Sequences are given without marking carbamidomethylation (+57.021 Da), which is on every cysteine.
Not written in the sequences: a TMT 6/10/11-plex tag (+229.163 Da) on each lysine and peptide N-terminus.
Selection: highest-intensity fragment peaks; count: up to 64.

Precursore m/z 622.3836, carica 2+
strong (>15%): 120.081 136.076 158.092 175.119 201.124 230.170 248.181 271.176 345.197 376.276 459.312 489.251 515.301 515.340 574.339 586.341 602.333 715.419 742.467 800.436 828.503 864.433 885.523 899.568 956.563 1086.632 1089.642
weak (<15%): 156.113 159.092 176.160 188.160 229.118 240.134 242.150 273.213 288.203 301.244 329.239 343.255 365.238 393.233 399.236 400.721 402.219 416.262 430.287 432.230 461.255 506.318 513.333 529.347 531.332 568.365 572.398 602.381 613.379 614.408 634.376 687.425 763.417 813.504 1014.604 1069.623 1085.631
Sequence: DGSLLIGALR
Confidence in the match: 99%
Formula: C52[13C]4H99N14[15N]O16 | Theoretical neutral mass: 1242.7499 Da | Matched intensity: 48% | Protein: Rho GTPase-activating protein 42 (ARHGAP42, A6NI28) | Neutral mass: 1242.753 Da | Residues whose order the peaks leave open: none
Fragment matches: {"230.170": "tag ion", "175.119": "y1", "715.419": "b5", "602.333": "b4", "899.568": "y9", "489.251": "b3", "885.523": "b7", "345.197": "b1", "271.176": "y2-17", "158.092": "y1-17", "956.563": "b8", "828.503": "b6", "574.339": "a4", "399.236": "y4-17", "242.150": "int IGA", "416.262": "y4", "687.425": "a5", "613.379": "precursor-18^2+", "529.347": "y5", "461.255": "a3", "288.203": "y2", "402.219": "b2"}

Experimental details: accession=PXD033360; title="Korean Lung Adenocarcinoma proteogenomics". Source organism: Homo sapiens. Experimental condition: material: lung tissue; clinical group: never-smoker lung adenocarcinoma without EGFR or ALK alteration; extract: tryptic peptides, high-pH reversed-phase fraction, global proteome; fraction: 11. Enzyme: trypsin. MS instrument: Q Exactive | fragmentation: HCD.